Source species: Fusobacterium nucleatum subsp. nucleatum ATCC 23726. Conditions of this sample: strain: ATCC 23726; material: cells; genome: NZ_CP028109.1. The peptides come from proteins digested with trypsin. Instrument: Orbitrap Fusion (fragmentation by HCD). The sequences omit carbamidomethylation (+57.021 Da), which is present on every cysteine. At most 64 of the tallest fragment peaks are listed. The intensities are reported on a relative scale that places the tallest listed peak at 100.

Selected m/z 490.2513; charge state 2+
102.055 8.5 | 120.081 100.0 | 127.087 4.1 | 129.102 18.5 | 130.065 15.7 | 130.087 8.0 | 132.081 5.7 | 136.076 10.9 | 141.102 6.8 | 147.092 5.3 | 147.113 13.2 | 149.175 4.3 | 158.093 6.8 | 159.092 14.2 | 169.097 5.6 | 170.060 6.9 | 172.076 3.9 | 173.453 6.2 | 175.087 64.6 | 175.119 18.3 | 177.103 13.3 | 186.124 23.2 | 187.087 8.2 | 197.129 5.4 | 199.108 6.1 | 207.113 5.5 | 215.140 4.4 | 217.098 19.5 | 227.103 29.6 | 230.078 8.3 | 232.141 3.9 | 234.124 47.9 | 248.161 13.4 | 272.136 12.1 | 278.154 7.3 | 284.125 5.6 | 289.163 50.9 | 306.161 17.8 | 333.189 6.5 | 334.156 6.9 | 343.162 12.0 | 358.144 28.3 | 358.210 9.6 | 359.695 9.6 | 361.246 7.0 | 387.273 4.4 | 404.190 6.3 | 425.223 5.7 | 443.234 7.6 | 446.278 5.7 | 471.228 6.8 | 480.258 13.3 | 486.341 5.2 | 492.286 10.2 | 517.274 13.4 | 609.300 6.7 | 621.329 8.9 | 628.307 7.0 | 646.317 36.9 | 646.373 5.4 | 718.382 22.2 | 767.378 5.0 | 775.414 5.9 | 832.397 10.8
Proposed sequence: NFPEMLTK
Confidence: 50%
Other contenders: NFPEMITK, 50%
I/L variants: identical fragment masses.
Measured neutral mass: 978.488 Da
Peak identities (best match):
147.11: y1
248.16: y2
361.25: y3
492.29: y4
621.33: y5
718.38: y6
359.70: y6²⁺
129.10: y1-H2O
130.09: y1-NH3
234.12: a2
358.14: int PEM
471.23: int PEML
102.06: immonium E
120.08: immonium F
Apparently also in the isolation window: FWEIDNR/2 at m/z 490.24, with y1 175.12, y2 289.16, b2 334.16, y3 404.19, y4 517.27, y5 646.32, y6 832.40